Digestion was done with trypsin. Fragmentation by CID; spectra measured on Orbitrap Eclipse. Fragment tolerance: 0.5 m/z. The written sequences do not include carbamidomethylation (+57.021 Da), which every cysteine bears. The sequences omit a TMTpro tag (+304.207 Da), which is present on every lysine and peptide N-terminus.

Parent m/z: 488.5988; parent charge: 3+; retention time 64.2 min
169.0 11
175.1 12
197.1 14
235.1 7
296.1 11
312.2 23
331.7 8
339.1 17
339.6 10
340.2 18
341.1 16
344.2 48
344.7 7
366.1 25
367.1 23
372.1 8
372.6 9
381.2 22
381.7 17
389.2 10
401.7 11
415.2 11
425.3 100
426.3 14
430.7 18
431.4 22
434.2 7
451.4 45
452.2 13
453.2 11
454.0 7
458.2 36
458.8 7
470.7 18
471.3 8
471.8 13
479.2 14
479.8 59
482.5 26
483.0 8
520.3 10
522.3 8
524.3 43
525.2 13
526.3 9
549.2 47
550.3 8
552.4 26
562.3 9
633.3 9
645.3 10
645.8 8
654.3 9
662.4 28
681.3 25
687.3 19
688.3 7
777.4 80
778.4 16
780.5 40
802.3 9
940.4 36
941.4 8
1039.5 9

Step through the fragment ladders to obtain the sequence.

The neutral mass of the precursor (m/z 488.5988, 3+) is 1462.775 Da.

Reading from the C-terminal end, the y series starts at water plus a proton (19.018):
y1 175.1: +156.1 = R
y2 312.2: +137.1 = H
y3 425.3: +113.1 = L/I
y4 524.3: +99.0 = V
y5 687.3: +163.0 = Y
y6 802.3: +115.0 = D
Remaining mass between the last y ion and MH+: 661.5 = an unassigned stretch

Reading from the N-terminal end, the b series starts at a proton (1.007):
b1 434.2: +433.2 = E with the terminal +304.21
b2 549.2: +115.0 = D
b3 662.4: +113.2 = L/I
b4 777.4: +115.0 = D
b5 940.4: +163.0 = Y
b6 1039.5: +99.1 = V
From the final b ion to the full peptide (MH+, water subtracted): 406.3 = an unassigned stretch

The spectrum matches EDLDYVLHR, whose calculated mass is 1462.774 Da. The masses do not tell L from I, so that choice is not read from the ladders.

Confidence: 99%
Peak annotations:
175.1 y1
312.2 y2
331.7 b3++
344.2 y5++
389.2 b4++
401.7 y6++
425.3 y3
426.3 y3 M+1
434.2 b1
458.2 y7++
470.7 b5++
520.3 b6++
524.3 y4
525.2 y4 M+1
549.2 b2
550.3 b2 M+1
645.3 b8++
662.4 b3
687.3 y5
688.3 y5 M+1
777.4 b4
778.4 b4 M+1
802.3 y6
940.4 b5
941.4 b5 M+1
1039.5 b6